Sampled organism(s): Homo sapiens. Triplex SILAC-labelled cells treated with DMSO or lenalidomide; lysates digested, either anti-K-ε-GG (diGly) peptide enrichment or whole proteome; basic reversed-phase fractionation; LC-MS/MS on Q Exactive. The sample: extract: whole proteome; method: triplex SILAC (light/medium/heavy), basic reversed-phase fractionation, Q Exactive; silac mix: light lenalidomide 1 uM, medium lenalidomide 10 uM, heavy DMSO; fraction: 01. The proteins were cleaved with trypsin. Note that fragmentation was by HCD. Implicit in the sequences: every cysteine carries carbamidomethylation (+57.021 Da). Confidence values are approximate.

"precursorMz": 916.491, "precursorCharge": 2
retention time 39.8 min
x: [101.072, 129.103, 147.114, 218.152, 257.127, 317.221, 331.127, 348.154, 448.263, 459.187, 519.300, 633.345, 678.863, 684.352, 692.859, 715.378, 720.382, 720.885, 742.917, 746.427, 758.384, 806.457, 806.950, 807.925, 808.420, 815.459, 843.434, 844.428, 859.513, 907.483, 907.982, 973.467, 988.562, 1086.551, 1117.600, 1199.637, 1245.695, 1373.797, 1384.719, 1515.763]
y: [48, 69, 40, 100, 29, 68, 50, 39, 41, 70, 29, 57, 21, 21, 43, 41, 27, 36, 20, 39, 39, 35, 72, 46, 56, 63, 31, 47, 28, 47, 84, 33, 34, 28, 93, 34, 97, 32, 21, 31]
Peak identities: 101.072 [immonium Q]; 129.103 [y1-H2O+]; 147.114 [y1+]; 218.152 [y2+]; 257.127 [int. QQ]; 317.221 [y3+]; 331.127 [b3+]; 448.263 [y4+]; 459.187 [b4+]; 519.300 [y5+]; 633.345 [y6+]; 684.352 [b12-NH3++]; 692.859 [b12++]; 715.378 [b6+]; 742.917 [y13-NH3++]; 746.427 [y7+]; 758.384 [b13++]; 806.457 [y14-H2O++]; 806.950 [y14-NH3++]; 807.925 [b14++]; 808.420 [b14++ isotope]; 815.459 [y14++]; 843.434 [b15++]; 844.428 [b7+]; 859.513 [y8+]; 907.483 [precursor-H2O++]; 907.982 [precursor-NH3++]; 973.467 [b8+]; 988.562 [y9+]; 1086.551 [b9+]; 1117.600 [y10+]; 1199.637 [b10+]; 1245.695 [y11+]; 1373.797 [y12+]; 1384.719 [b12+]; 1515.763 [b13+]
Assignment: SDQQKKEELLNAMVAK, almost certain
Modified residues: none; Elemental formula: C77H134N22O27S; Calculated mass: 1830.9509 Da; Matched intensity: 93%; Bond coverage: 14 of 15; Protein's organism: Homo sapiens